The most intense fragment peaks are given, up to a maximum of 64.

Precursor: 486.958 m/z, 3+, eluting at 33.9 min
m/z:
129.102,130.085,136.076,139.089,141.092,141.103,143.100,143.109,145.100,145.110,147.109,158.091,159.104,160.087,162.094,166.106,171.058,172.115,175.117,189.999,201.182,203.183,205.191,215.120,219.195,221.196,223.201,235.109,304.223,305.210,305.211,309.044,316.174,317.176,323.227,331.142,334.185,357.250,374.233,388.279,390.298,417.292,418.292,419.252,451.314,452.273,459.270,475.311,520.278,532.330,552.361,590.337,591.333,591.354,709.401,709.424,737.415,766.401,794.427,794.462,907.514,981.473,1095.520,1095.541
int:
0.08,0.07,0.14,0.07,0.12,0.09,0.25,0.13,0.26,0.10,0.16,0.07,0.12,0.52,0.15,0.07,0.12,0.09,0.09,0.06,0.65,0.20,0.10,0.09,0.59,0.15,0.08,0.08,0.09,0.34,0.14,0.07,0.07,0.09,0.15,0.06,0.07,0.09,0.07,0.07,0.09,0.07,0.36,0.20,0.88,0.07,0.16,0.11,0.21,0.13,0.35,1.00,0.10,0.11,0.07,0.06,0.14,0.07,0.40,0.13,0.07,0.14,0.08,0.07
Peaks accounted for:
  305.210 whole tag
  390.298 a1
  418.292 b1
  451.314 y1
  475.311 b2
  552.361 y2
  590.337 b3
  737.415 b4
  794.427 b5
  907.514 b6
Call: [iTRAQ8plex]-IGDFGLTK[iTRAQ8plex]
Confidence in the match: near certain, 99%
Molecular formula: C53[13C]14H111N15[15N]2O18; Theoretical neutral mass: 1457.8703 Da; Explained intensity: 34%; Backbone bonds with an ion: 7 of 7; Measured neutral mass: 1457.852 Da; Order not shown by the fragments: none

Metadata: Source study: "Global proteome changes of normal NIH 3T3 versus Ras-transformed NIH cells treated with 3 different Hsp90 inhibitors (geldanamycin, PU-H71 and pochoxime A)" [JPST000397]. Organism: Mus musculus. The sample: material: cultured fibroblast cells; time: 24 h treatment; medium: DMEM with 10% fetal bovine serum; mixed in run: normal NIH-3T3 and Ras-transformed NIH-3T3 cells treated with vehicle (DMSO), geldanamycin, PU-H71 or pochoxime A. Digestion was done with trypsin. Instrument: TripleTOF 5600.